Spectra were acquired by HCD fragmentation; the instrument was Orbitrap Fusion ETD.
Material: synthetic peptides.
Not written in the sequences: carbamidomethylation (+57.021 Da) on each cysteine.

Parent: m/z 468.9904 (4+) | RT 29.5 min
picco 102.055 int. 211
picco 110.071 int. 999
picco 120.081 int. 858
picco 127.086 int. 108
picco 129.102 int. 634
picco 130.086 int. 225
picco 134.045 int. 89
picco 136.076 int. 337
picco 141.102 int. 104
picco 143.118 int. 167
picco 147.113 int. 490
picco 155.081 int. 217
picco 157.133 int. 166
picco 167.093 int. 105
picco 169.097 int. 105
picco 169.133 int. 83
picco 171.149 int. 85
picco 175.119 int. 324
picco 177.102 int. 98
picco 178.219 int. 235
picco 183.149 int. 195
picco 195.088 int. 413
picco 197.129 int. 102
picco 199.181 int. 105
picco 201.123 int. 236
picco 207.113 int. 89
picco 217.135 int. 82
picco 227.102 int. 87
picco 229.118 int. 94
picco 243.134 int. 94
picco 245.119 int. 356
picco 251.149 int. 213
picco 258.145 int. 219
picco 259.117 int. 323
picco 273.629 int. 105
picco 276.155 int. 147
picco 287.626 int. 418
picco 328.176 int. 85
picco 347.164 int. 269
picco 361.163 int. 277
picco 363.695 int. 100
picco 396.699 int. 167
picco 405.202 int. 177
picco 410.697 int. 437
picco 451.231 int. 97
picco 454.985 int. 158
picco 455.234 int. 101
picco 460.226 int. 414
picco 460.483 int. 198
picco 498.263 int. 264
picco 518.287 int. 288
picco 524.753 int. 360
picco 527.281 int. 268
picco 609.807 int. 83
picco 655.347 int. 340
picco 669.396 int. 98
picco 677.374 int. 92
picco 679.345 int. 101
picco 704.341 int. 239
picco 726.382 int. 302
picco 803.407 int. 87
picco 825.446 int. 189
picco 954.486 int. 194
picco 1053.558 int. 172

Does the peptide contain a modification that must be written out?
No, there is none to report.

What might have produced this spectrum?
  GHANHGFVVEVAHLEEK - secure

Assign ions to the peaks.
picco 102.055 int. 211 [immonium E]
picco 110.071 int. 999 [immonium H]
picco 120.081 int. 858 [immonium F]
picco 127.086 int. 108 [none]
picco 129.102 int. 634 [y(1)-H2O]
picco 130.086 int. 225 [y(1)-NH3]
picco 134.045 int. 89 [none]
picco 136.076 int. 337 [none]
picco 141.102 int. 104 [none]
picco 143.118 int. 167 [none]
picco 147.113 int. 490 [y(1)]
picco 155.081 int. 217 [none]
picco 157.133 int. 166 [none]
picco 167.093 int. 105 [a(2)]
picco 169.097 int. 105 [none]
picco 169.133 int. 83 [none]
picco 171.149 int. 85 [none]
picco 175.119 int. 324 [none]
picco 177.102 int. 98 [none]
picco 178.219 int. 235 [none]
picco 183.149 int. 195 [none]
picco 195.088 int. 413 [b(2)]
picco 197.129 int. 102 [none]
picco 199.181 int. 105 [none]
picco 201.123 int. 236 [internal VE-CO]
picco 207.113 int. 89 [none]
picco 217.135 int. 82 [none]
picco 227.102 int. 87 [none]
picco 229.118 int. 94 [internal VE]
picco 243.134 int. 94 [internal LE]
picco 245.119 int. 356 [none]
picco 251.149 int. 213 [internal HL]
picco 258.145 int. 219 [y(2)-H2O]
picco 259.117 int. 323 [b(5)++]
picco 273.629 int. 105 [none]
picco 276.155 int. 147 [y(2)]
picco 287.626 int. 418 [b(6)++]
picco 328.176 int. 85 [y(5)++]
picco 347.164 int. 269 [none]
picco 361.163 int. 277 [b(7)++]
picco 363.695 int. 100 [y(6)++]
picco 396.699 int. 167 [none]
picco 405.202 int. 177 [y(3)]
picco 410.697 int. 437 [b(8)++]
picco 451.231 int. 97 [b(9)-H2O++]
picco 454.985 int. 158 [none]
picco 455.234 int. 101 [none]
picco 460.226 int. 414 [b(9)++]
picco 460.483 int. 198 [none]
picco 498.263 int. 264 [none]
picco 518.287 int. 288 [y(4)]
picco 524.753 int. 360 [b(10)++]
picco 527.281 int. 268 [y(9)++]
picco 609.807 int. 83 [b(12)++]
picco 655.347 int. 340 [y(5)]
picco 669.396 int. 98 [none]
picco 677.374 int. 92 [none]
picco 679.345 int. 101 [none]
picco 704.341 int. 239 [none]
picco 726.382 int. 302 [y(6)]
picco 803.407 int. 87 [none]
picco 825.446 int. 189 [y(7)]
picco 954.486 int. 194 [y(8)]
picco 1053.558 int. 172 [y(9)]